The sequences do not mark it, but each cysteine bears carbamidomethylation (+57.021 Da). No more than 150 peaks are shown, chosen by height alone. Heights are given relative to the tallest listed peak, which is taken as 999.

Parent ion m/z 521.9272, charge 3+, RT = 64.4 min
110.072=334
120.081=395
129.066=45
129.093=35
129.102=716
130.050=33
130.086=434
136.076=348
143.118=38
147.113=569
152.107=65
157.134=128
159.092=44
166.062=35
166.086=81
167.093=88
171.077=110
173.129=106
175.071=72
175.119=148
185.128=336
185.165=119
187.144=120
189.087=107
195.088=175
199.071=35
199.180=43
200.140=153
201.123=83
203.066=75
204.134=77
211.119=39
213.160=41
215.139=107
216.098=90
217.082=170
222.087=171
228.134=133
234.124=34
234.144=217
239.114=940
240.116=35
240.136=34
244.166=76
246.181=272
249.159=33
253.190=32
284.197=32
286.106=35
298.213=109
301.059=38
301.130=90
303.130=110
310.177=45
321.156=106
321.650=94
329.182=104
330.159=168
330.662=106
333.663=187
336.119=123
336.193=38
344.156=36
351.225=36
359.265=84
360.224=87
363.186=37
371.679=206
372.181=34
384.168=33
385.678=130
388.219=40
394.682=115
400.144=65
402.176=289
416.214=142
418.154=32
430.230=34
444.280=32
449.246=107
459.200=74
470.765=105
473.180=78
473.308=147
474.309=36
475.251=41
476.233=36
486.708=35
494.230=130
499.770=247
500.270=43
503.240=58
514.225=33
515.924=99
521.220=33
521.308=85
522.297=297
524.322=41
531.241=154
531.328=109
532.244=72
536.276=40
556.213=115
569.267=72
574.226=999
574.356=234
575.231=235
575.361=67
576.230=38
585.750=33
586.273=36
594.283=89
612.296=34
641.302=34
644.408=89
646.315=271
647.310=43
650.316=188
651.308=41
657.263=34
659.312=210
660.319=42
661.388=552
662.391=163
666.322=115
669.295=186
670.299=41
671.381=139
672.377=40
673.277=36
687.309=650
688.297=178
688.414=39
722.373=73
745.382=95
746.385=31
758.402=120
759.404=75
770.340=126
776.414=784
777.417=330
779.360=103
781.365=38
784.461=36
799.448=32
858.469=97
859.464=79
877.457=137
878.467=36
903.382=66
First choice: THYGDLTDSTNLVK
Confidence: 99%
Could also be: none
Modifications: none | Molecular formula: C67H106N18O25 | Mass error: +1.4 ppm | Matched intensity: 61% | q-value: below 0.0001 | From protein: GDP-mannose 4,6-dehydratase (NEMVEDRAFT_v1g248392, A7T0R9) | Location: 68-81 | Observed mass: 1562.760 Da
Explained peaks: 110.072 -> imm H, 129.102 -> y1-H2O, 130.086 -> y1-NH3, 136.076 -> imm Y, 147.113 -> y1, 171.077 -> internal-ST-H2O, 175.071 -> internal-DS-CO, 185.165 -> internal-LV-CO, 187.144 -> internal-LT-CO, 189.087 -> internal-ST, 199.071 -> internal-TD-H2O, 200.140 -> internal-NL-CO, 203.066 -> internal-DS, 211.119 -> a2, 213.160 -> internal-LV, 215.139 -> internal-LT, 216.098 -> internal-TN, 217.082 -> internal-TD, 228.134 -> internal-NL, 239.114 -> b2, 240.116 -> b2 isotope, 246.181 -> y2, 301.130 -> internal-HY, 303.130 -> internal-STN, 329.182 -> internal-TNL, 336.119 -> internal-YGD, 344.156 -> b6++, 359.265 -> y3, 384.168 -> b3-H2O, 385.678 -> b7-H2O++, 394.682 -> b7++, 402.176 -> b3, 416.214 -> internal-STNL, 418.154 -> internal-DSTN, 430.230 -> y8-H2O++, 459.200 -> b4, 473.180 -> internal-HYGD, 473.308 -> y4, 474.309 -> y4 isotope, 486.708 -> b9-H2O++, 515.924 -> prec-H2O+++, 556.213 -> b5-H2O, 574.226 -> b5, 574.356 -> y5, 575.231 -> b5 isotope, 575.361 -> y5 isotope, 576.230 -> b5 2nd isotope, 659.312 -> a6, 660.319 -> a6 isotope, 661.388 -> y6, 662.391 -> y6 isotope, 669.295 -> b6-H2O, 670.299 -> b6-H2O isotope, 687.309 -> b6, 758.402 -> y7-H2O, 759.404 -> y7-H2O isotope, 770.340 -> b7-H2O, 776.414 -> y7, 777.417 -> y7 isotope, 877.457 -> y8, 878.467 -> y8 isotope, 903.382 -> b8

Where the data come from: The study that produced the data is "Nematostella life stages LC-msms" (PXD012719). Sample from Nematostella vectensis. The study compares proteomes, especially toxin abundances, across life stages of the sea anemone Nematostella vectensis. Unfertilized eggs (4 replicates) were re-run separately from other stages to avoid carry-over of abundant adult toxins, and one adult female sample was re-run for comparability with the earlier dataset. Protein digestion was performed with trypsin. Fragmentation by HCD; spectra measured on Q Exactive.